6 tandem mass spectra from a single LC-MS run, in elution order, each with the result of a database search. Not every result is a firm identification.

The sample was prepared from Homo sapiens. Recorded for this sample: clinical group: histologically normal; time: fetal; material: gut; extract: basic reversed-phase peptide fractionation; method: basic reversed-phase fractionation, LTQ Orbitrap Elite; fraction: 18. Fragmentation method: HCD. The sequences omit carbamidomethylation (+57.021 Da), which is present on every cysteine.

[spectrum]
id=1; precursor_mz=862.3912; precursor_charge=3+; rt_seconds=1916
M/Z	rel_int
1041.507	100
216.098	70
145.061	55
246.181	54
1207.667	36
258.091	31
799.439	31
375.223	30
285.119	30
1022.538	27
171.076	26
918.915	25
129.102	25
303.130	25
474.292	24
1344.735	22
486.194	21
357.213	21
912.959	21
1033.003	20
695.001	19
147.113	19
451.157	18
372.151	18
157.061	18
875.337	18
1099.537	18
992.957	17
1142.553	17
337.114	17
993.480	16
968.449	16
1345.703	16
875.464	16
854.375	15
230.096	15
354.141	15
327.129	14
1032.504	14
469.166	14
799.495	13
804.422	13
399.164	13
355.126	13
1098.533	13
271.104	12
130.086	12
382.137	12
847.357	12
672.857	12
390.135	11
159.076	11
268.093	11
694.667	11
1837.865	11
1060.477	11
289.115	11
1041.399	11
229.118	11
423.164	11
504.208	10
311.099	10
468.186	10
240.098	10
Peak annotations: 216.098 = b3; 145.061 = b2; 246.181 = y2; 375.223 = y3; 285.119 = b4-H2O; 129.102 = y1-H2O; 303.130 = b4; 474.292 = y4; 486.194 = b6-H2O; 357.213 = y3-H2O; 147.113 = y1; 372.151 = b5-H2O; 992.957 = y17++; 271.104 = internal SSN-H2O; 130.086 = y1-NH3; 847.357 = b16-NH3++; 672.857 = y12++; 289.115 = internal SSN; 504.208 = b6
Peptide call: SGASSNPCSETYHGKFANSEVEVK
Match confidence: 99%

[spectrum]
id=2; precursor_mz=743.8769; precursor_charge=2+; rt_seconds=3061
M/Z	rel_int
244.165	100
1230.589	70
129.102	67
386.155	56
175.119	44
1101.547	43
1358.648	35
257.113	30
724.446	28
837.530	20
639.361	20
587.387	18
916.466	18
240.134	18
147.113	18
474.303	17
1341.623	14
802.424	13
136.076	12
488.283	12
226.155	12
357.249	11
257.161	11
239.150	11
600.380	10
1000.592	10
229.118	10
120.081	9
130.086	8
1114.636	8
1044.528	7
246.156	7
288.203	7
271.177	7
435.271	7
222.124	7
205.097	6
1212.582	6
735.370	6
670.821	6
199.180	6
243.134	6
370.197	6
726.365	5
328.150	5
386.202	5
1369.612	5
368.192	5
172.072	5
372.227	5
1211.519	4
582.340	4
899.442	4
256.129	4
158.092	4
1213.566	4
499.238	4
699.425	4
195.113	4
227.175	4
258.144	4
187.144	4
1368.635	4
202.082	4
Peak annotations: 1230.589 = y10; 175.119 = y1; 1101.547 = y9; 1358.648 = y11; 639.361 = y5; 916.466 = y7; 240.134 = b2-NH3; 1341.623 = y11-NH3; 802.424 = y6; 136.076 = imm(Y); 257.161 = b2; 239.150 = b2-H2O; 120.081 = imm(F); 1044.528 = y8; 288.203 = y2; 271.177 = y2-NH3; 435.271 = y3; 205.097 = internal GF; 1212.582 = y10-H2O; 670.821 = y11-H2O++; 386.202 = b3; 368.192 = b3-H2O; 582.340 = y4; 899.442 = y7-NH3; 158.092 = y1-NH3; 1213.566 = y10-NH3
Peptide call: KQEGQNYGFFLR
Match confidence: 99%

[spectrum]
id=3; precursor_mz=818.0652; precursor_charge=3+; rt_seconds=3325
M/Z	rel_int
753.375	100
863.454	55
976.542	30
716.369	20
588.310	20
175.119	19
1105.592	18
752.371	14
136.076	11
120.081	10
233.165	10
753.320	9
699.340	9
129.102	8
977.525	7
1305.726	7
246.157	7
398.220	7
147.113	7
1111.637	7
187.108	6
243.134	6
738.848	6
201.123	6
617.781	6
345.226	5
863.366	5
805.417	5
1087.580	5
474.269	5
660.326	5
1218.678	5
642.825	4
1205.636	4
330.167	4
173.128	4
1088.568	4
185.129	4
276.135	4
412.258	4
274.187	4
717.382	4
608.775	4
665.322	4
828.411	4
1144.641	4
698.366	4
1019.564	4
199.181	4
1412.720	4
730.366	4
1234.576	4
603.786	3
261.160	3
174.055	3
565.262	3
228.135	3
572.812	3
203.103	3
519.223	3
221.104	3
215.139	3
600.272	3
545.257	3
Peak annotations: 863.454 = y7; 716.369 = y6; 588.310 = y5; 175.119 = y1; 120.081 = imm(F); 233.165 = a2; 699.340 = y6-NH3; 246.157 = y2; 398.220 = b3; 738.848 = b12++; 617.781 = b10++; 345.226 = y3; 474.269 = y4; 330.167 = internal ESL; 608.775 = b10-H2O++; 665.322 = b11-H2O++; 698.366 = y6-H2O; 261.160 = b2; 565.262 = b9-H2O++; 519.223 = internal FQNE; 545.257 = b4
Peptide call: LFHM[Oxidation]KEDTESLEIFQNEVAR
Match confidence: 99%

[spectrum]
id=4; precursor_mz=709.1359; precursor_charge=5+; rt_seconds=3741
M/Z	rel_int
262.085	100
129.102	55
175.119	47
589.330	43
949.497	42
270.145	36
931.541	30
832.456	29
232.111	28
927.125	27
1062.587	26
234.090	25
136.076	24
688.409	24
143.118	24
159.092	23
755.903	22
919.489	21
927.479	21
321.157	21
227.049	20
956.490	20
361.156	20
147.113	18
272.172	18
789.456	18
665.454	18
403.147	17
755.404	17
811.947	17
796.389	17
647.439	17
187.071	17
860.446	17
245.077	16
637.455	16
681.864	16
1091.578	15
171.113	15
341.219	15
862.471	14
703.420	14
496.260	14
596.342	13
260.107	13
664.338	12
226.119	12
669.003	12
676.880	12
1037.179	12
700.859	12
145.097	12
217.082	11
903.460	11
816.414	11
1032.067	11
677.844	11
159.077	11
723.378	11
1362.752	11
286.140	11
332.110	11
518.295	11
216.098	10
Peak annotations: 262.085 = b2; 589.330 = y5; 949.497 = y8; 1062.587 = y9; 234.090 = a2; 688.409 = y6; 755.903 = y13++ 13C; 361.156 = b3; 789.456 = y7; 755.404 = y13++; 811.947 = y14++; 681.864 = y12++; 862.471 = y15++; 1037.179 = y27+++; 518.295 = y4
Peptide call: TCVADESAENCDKSLHTLFGDKLCTVATLRE selected as M+1
Match confidence: 90%

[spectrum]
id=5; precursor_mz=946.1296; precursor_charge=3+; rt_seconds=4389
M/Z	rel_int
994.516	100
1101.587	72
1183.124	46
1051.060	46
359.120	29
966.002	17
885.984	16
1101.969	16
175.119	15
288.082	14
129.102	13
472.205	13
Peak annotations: 359.120 = b4; 175.119 = y1; 472.205 = b5
Peptide call: ADGDLYTLGCGEQGQLGRVPELFANR
Match confidence: 60%

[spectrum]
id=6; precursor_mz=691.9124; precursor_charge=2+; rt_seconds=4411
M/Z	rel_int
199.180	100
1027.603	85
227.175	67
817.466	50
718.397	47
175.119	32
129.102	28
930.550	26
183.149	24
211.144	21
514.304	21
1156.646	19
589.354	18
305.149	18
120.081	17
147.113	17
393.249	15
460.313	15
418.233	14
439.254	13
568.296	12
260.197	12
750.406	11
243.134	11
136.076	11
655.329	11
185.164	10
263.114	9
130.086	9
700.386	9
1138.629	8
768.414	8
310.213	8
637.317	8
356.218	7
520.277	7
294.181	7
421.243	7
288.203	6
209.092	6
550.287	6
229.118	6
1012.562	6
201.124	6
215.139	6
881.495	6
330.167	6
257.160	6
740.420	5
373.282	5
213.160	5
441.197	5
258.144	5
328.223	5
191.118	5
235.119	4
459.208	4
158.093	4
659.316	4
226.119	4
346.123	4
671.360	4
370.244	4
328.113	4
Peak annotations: 199.180 = a2; 1027.603 = y9; 227.175 = b2; 817.466 = y7; 718.397 = y6; 129.102 = y1-H2O; 930.550 = y8; 183.149 = internal PL-CO; 211.144 = internal PL; 514.304 = y9++; 1156.646 = y10; 589.354 = y5; 147.113 = y1; 460.313 = y4; 439.254 = internal EPLV; 568.296 = internal PLVEE; 260.197 = y2; 243.134 = internal LE; 655.329 = internal PLVEES; 185.164 = internal LV-CO; 130.086 = y1-NH3; 700.386 = y6-H2O; 1138.629 = y10-H2O; 310.213 = internal PLV; 356.218 = b3; 229.118 = internal VE; 201.124 = internal SL; 215.139 = internal LE-CO; 330.167 = internal ESL; 373.282 = y3; 213.160 = internal LV; 328.223 = a3; 459.208 = internal EESL; 346.123 = internal EES; 328.113 = internal EES-H2O
Peptide call: LLEPLVEESLLK
Match confidence: 99%